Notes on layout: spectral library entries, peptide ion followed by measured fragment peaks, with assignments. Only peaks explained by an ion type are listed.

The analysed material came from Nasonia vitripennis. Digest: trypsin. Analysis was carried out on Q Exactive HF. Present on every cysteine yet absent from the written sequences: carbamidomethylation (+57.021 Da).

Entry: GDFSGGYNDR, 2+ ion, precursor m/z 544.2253
120.081 / 100 <imm. F>
136.075 / 5 <imm. Y>
145.061 / 4 <a2>
173.055 / 7 <b2>
175.119 / 19 <y1>
207.113 / 10 <internal FS-CO>
217.097 / 3 <internal FS-H2O>
235.106 / 12 <internal FS>
320.124 / 5 <b3>
389.144 / 3 <b4-H2O>
404.189 / 5 <y3>
567.253 / 5 <y4>
624.272 / 13 <y5>
681.293 / 51 <y6>
750.310 / 3 <y7-H2O>
768.326 / 45 <y7>
915.397 / 4 <y8>
P(correct): 99%